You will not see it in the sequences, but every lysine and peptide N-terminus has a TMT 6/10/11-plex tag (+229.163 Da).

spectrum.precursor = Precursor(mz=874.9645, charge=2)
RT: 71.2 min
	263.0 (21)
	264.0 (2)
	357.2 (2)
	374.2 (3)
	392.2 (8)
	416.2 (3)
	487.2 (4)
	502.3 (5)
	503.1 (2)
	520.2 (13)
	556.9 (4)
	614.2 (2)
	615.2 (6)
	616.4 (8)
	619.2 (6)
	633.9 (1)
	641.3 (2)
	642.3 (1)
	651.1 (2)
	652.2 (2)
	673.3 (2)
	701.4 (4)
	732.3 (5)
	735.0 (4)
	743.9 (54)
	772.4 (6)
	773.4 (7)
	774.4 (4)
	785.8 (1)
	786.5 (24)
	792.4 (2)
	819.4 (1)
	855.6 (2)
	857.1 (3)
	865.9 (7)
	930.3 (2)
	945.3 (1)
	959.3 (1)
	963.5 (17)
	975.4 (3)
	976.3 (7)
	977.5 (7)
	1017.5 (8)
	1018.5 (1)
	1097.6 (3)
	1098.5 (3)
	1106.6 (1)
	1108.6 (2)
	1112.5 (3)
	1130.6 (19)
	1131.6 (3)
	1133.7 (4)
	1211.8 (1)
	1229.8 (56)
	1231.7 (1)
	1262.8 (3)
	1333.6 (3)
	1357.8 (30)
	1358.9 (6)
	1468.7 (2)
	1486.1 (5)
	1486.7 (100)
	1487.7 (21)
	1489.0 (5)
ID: SVAEGLSGSLVQEPF
How sure: 99%
Chemical formula: C75[13C]4H126N17[15N]O26
Share of listed intensity explained: 71%
Cleavages seen: 10 of 14
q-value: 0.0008
Taxon: Homo sapiens
Measured neutral mass: 1747.914 Da
Peak annotations:
	263.0 (21) y2
	264.0 (2) unknown
	357.2 (2) unknown
	374.2 (3) y3-H2O
	392.2 (8) y3
	416.2 (3) b2
	487.2 (4) b3
	502.3 (5) y4-H2O
	503.1 (2) unknown
	520.2 (13) y4
	556.9 (4) unknown
	614.2 (2) unknown
	615.2 (6) unknown
	616.4 (8) b4
	619.2 (6) y5
	633.9 (1) unknown
	641.3 (2) unknown
	642.3 (1) unknown
	651.1 (2) unknown
	652.2 (2) unknown
	673.3 (2) unknown
	701.4 (4) unknown
	732.3 (5) y6
	735.0 (4) unknown
	743.9 (54) unknown
	772.4 (6) unknown
	773.4 (7) unknown
	774.4 (4) unknown
	785.8 (1) unknown
	786.5 (24) b6
	792.4 (2) unknown
	819.4 (1) unknown
	855.6 (2) unknown
	857.1 (3) unknown
	865.9 (7) parent-H2O(2+)
	930.3 (2) b8
	945.3 (1) unknown
	959.3 (1) unknown
	963.5 (17) y9
	975.4 (3) unknown
	976.3 (7) unknown
	977.5 (7) unknown
	1017.5 (8) b9
	1018.5 (1) b9+i
	1097.6 (3) unknown
	1098.5 (3) unknown
	1106.6 (1) unknown
	1108.6 (2) unknown
	1112.5 (3) b10-H2O
	1130.6 (19) b10
	1131.6 (3) b10+i
	1133.7 (4) y11
	1211.8 (1) unknown
	1229.8 (56) b11
	1231.7 (1) unknown
	1262.8 (3) unknown
	1333.6 (3) y13
	1357.8 (30) b12
	1358.9 (6) b12+i
	1468.7 (2) b13-H2O
	1486.1 (5) unknown
	1486.7 (100) b13
	1487.7 (21) b13+i
	1489.0 (5) unknown

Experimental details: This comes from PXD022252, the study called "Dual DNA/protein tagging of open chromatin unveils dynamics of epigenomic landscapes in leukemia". Sample origin: Homo sapiens. Conditions of this sample: material: nuclear lysate; extract: streptavidin enrichment of biotin-tagged chromatin proteins. Proteolysis was carried out with trypsin. Mass spectrometer LTQ Orbitrap, fragmentation CID. Fragment masses are of low resolution, good to about 0.5 m/z.